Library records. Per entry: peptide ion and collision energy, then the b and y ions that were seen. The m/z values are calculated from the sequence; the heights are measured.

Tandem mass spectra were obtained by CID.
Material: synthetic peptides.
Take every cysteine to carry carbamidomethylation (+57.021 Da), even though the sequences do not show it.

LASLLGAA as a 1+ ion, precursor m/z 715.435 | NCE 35
* 272.160 -> 4.0 b3;
* 331.198 -> 4.0 y4;
* 385.245 -> 9.0 b4;
* 444.282 -> 4.0 y5;
* 498.329 -> 45.0 b5;
* 531.314 -> 14.0 y6;
* 555.350 -> 22.0 b6;
* 602.351 -> 3.0 y7;
* 626.387 -> 100.0 b7

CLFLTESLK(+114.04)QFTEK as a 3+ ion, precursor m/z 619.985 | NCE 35
* 274.122 -> 18.0 b2;
* 276.155 -> 5.0 y2;
* 326.669 -> 2.0 y5++;
* 377.203 -> 13.0 y3;
* 421.190 -> 22.0 b3;
* 447.738 -> 18.0 y6++;
* 504.280 -> 16.0 y7++;
* 524.271 -> 20.0 y4;
* 534.274 -> 4.0 b4;
* 547.796 -> 27.0 y8++;
* 603.813 -> 18.0 b9++;
* 635.322 -> 9.0 b5;
* 652.330 -> 32.0 y5;
* 662.841 -> 29.0 y10++;
* 667.842 -> 3.0 b10++;
* 719.383 -> 33.0 y11++;
* 741.376 -> 4.0 b11++;
* 764.365 -> 6.0 b6;
* 791.900 -> 3.0 b12++;
* 792.917 -> 100.0 y12++;
* 849.459 -> 10.0 y13++;
* 851.397 -> 4.0 b7;
* 856.422 -> 4.0 b13++;
* 894.468 -> 18.0 y6;
* 964.481 -> 2.0 b8;
* 1007.552 -> 4.0 y7;
* 1094.584 -> 6.0 y8

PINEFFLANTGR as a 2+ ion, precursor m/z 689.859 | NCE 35
* 211.144 -> 8.1 b2;
* 232.140 -> 2.3 y2;
* 316.180 -> 7.0 y6++;
* 325.187 -> 15.1 b3;
* 333.188 -> 11.6 y3;
* 389.714 -> 2.3 y7++;
* 447.231 -> 40.7 y4;
* 454.230 -> 27.9 b4;
* 463.248 -> 1.2 y8++;
* 518.268 -> 76.8 y5;
* 584.791 -> 17.4 y10++;
* 601.298 -> 41.9 b5;
* 631.352 -> 72.1 y6;
* 641.333 -> 12.8 y11++;
* 748.366 -> 30.2 b6;
* 778.421 -> 100.0 y7;
* 861.451 -> 26.7 b7;
* 925.489 -> 69.8 y8;
* 932.488 -> 18.6 b8;
* 1046.531 -> 9.3 b9;
* 1054.532 -> 27.9 y9;
* 1147.578 -> 19.8 b10;
* 1168.575 -> 82.6 y10;
* 1204.600 -> 3.5 b11;
* 1281.659 -> 3.5 y11

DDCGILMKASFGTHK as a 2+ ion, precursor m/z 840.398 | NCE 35
* 284.172 -> 3.1 y2;
* 374.193 -> 2.0 y7++;
* 385.219 -> 2.0 y3;
* 391.092 -> 3.1 b3;
* 438.240 -> 1.0 y8++;
* 442.241 -> 6.1 y4;
* 448.113 -> 10.2 b4;
* 467.212 -> 1.0 b8++;
* 502.731 -> 2.0 b9++;
* 503.761 -> 2.0 y9++;
* 546.247 -> 2.0 b10++;
* 560.303 -> 5.1 y10++;
* 561.197 -> 15.3 b5;
* 589.309 -> 6.1 y5;
* 616.845 -> 6.1 y11++;
* 619.781 -> 5.1 b11++;
* 645.355 -> 15.3 y12++;
* 648.292 -> 3.1 b12++;
* 674.281 -> 15.3 b6;
* 676.341 -> 18.4 y6;
* 725.371 -> 100.0 y13++;
* 747.378 -> 36.7 y7;
* 767.345 -> 32.6 b14++;
* 782.884 -> 84.7 y14++;
* 805.322 -> 20.4 b7;
* 875.473 -> 27.5 y8;
* 933.417 -> 7.1 b8;
* 1004.454 -> 11.2 b9;
* 1006.514 -> 26.5 y9;
* 1091.486 -> 7.1 b10;
* 1119.598 -> 40.8 y10;
* 1232.682 -> 4.1 y11;
* 1238.554 -> 4.1 b11;
* 1289.703 -> 5.1 y12;
* 1295.576 -> 3.1 b12;
* 1396.624 -> 3.1 b13;
* 1533.682 -> 6.1 b14

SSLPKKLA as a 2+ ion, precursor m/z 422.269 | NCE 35
* 175.071 -> 8.0 b2;
* 203.139 -> 6.0 y2;
* 278.694 -> 7.0 y5++;
* 288.155 -> 3.0 b3;
* 331.234 -> 7.0 y3;
* 335.237 -> 33.0 y6++;
* 377.745 -> 29.0 b7++;
* 378.753 -> 10.0 y7++;
* 385.208 -> 2.0 b4;
* 459.329 -> 3.0 y4;
* 513.303 -> 1.0 b5;
* 556.382 -> 100.0 y5;
* 641.398 -> 11.0 b6;
* 669.466 -> 10.0 y6;
* 754.482 -> 2.0 b7

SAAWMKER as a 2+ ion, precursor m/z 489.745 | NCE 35
* 159.076 -> 15.0 b2;
* 175.119 -> 7.0 y1;
* 230.114 -> 10.0 b3;
* 304.162 -> 9.0 y2;
* 375.192 -> 36.0 y5++;
* 410.710 -> 100.0 y6++;
* 416.193 -> 10.0 b4;
* 432.257 -> 25.0 y3;
* 446.229 -> 19.0 y7++;
* 547.233 -> 6.0 b5;
* 563.297 -> 59.0 y4;
* 749.376 -> 34.0 y5;
* 804.371 -> 9.0 b7;
* 820.413 -> 22.0 y6

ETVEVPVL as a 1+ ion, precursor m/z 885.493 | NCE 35
* 328.223 -> 25.0 y3;
* 330.166 -> 5.0 b3;
* 427.292 -> 4.0 y4;
* 459.209 -> 13.0 b4;
* 556.334 -> 6.0 y5;
* 558.277 -> 100.0 b5;
* 655.403 -> 5.0 y6;
* 754.398 -> 29.0 b7;
* 756.450 -> 6.0 y7

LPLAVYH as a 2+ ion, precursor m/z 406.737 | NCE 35
* 156.077 -> 3.0 y1;
* 211.144 -> 10.0 b2;
* 301.668 -> 14.0 y5++;
* 319.140 -> 3.0 y2;
* 324.228 -> 3.0 b3;
* 350.195 -> 100.0 y6++;
* 395.265 -> 3.0 b4;
* 418.208 -> 4.0 y3;
* 489.246 -> 13.0 y4;
* 494.334 -> 1.0 b5;
* 602.330 -> 24.0 y5;
* 657.397 -> 2.0 b6;
* 699.382 -> 11.0 y6

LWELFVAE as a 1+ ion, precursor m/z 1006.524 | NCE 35
* 429.213 -> 3.0 b3;
* 465.234 -> 3.0 y4;
* 542.297 -> 6.0 b4;
* 578.318 -> 4.0 y5;
* 689.366 -> 24.0 b5;
* 707.361 -> 3.0 y6;
* 788.434 -> 100.0 b6;
* 859.471 -> 85.0 b7;
* 893.440 -> 6.0 y7

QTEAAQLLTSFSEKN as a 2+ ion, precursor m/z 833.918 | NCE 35
* 261.156 -> 6.0 y2;
* 359.156 -> 3.0 b3;
* 390.198 -> 8.0 y3;
* 430.193 -> 5.0 b4;
* 477.230 -> 30.0 y4;
* 501.230 -> 8.0 b5;
* 519.777 -> 1.0 y9++;
* 583.806 -> 4.0 y10++;
* 619.325 -> 3.0 y11++;
* 624.299 -> 23.0 y5;
* 629.289 -> 10.0 b6;
* 654.843 -> 3.0 y12++;
* 711.331 -> 64.0 y6;
* 719.365 -> 8.0 y13++;
* 742.373 -> 18.0 b7;
* 767.891 -> 15.0 b14++;
* 769.888 -> 7.0 y14++;
* 812.378 -> 100.0 y7;
* 855.457 -> 21.0 b8;
* 925.463 -> 68.0 y8;
* 956.505 -> 18.0 b9;
* 1038.547 -> 45.0 y9;
* 1043.537 -> 6.0 b10;
* 1166.605 -> 36.0 y10;
* 1190.605 -> 6.0 b11;
* 1237.642 -> 22.0 y11;
* 1277.637 -> 4.0 b12;
* 1308.679 -> 12.0 y12;
* 1406.680 -> 19.0 b13;
* 1437.722 -> 11.0 y13

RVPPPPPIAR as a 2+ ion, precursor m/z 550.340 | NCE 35
* 175.119 -> 9.0 y1;
* 246.156 -> 2.0 y2;
* 256.177 -> 24.0 b2;
* 274.171 -> 14.0 b5++;
* 277.176 -> 2.0 y5++;
* 322.698 -> 10.0 b6++;
* 325.703 -> 10.0 y6++;
* 353.230 -> 3.0 b3;
* 371.224 -> 8.0 b7++;
* 374.229 -> 11.0 y7++;
* 422.756 -> 22.0 y8++;
* 427.766 -> 2.0 b8++;
* 450.282 -> 4.0 b4;
* 456.293 -> 6.0 y4;
* 463.285 -> 3.0 b9++;
* 553.346 -> 1.0 y5;
* 644.388 -> 5.0 b6;
* 650.398 -> 12.0 y6;
* 747.451 -> 10.0 y7;
* 844.504 -> 100.0 y8;
* 854.525 -> 12.0 b8;
* 925.562 -> 24.0 b9;
* 943.572 -> 34.0 y9